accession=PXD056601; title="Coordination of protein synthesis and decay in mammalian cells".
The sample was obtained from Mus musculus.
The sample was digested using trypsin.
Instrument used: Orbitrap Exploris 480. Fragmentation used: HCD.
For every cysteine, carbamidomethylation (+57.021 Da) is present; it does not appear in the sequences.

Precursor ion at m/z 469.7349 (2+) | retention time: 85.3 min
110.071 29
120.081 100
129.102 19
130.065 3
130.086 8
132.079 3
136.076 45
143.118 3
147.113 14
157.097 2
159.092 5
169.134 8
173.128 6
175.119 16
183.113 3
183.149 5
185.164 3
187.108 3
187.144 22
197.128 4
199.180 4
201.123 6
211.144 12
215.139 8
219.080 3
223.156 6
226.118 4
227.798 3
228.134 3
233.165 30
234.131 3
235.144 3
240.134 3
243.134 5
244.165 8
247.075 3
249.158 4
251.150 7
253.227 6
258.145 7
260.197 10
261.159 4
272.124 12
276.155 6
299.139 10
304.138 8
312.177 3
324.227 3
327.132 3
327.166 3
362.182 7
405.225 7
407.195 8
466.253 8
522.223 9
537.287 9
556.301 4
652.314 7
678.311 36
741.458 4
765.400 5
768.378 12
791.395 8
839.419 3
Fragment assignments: 147.113 [y1 +K], 276.155 [y2 +E], 407.195 [y3 +M], 522.223 [y4 +D], 678.311 [y6 +GV], 791.395 [y7 +L], 261.159 [b2 +FL], 129.102 [y1-H2O], 130.086 [y1-NH3], 258.145 [y2-H2O], 233.165 [a2], 272.124 [internal-GVD], 120.081 [immonium F]
Sequences that fit: {"FLGVDMEK": "99%"}
Modified residues: none | Intensity explained: 42% | Backbone bonds with an ion: 6 of 7 | Observed mass: 937.455 Da | Stretches of unproven order: G3-V4
Likely co-fragmented peptide: YYVTIIDAPGHR [z=3] - 175.119 [y1], 312.177 [y2], 327.132 [b2], 466.253 [y4], 537.287 [y5], 652.314 [y6], 765.400 [y7]